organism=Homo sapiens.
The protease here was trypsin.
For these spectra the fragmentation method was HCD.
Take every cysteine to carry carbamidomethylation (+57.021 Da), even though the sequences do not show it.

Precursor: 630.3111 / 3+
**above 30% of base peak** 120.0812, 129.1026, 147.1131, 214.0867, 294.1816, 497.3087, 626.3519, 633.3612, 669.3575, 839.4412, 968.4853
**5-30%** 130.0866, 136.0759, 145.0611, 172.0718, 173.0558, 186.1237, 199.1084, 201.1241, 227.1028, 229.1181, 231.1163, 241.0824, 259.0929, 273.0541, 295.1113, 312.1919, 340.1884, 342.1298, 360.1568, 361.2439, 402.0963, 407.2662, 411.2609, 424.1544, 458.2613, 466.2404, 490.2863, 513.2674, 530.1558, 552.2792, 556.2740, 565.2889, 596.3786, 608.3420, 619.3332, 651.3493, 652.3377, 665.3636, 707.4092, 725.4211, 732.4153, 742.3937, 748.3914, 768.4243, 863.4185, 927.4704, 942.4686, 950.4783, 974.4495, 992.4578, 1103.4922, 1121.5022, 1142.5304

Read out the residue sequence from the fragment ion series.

Precursor (3+) at m/z 630.3111: neutral mass 1887.911 Da.

From the C-terminus, the y series, with water plus one proton (19.018) as its origin:
y1 147.1131: +128.0953 = K
y2 294.1816: +147.0685 = F
y3 407.2662: +113.0846 = L/I
y5 633.3612: +226.0950 = possibly E + P (order not shown)
y6 748.3914: +115.0302 = D
y7 863.4185: +115.0271 = D
y8 992.4578: +129.0393 = E
y9 1121.5022: +129.0444 = E
Remaining mass between the last y ion and MH+: 767.42 = residues not identified by this step

b ladder from the N-terminus, baseline proton = 1.007:
b 173.0558: +172.0485 = possibly D + G (order not shown)
b 556.2740: +383.2182 = residues not identified by this step
b 669.3575: +113.0835 = L/I
b 768.4243: +99.0668 = V

These singly charged ions give only part of the sequence: (172.0485 Da)(383.2182 Da)LVEEDD(226.0950 Da)LFK. Any L could be I.

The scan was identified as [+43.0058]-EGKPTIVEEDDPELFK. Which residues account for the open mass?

172.0485 = [+43.0058]-E (calculated 172.048)
383.2182 = GKPT (calculated 383.217)
226.0950 = PE (calculated 226.095)
Total: 1887.910 Da calculated, 1887.911 Da from the precursor.

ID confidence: 0.99
Peak labels: y_5 at 633.3612; imm. F at 120.0812; b_6 at 669.3575; y_1-H2O at 129.1026; y_2 at 294.1816; y_1 at 147.1131; y_9 at 1121.5022; y_7 at 863.4185; y_8 at 992.4578; y_3 at 407.2662; int. PEL at 340.1884; y_1-NH3 at 130.0866; y_6 at 748.3914; b_1 at 173.0558; int. PTI at 312.1919; b_5 at 556.2740; y_9-H2O at 1103.4922; a_1 at 145.0611; int. PTIV at 411.2609; b_6-H2O at 651.3493; b_7 at 768.4243; y_8-H2O at 974.4495; int. DPE at 342.1298; b_6-NH3 at 652.3377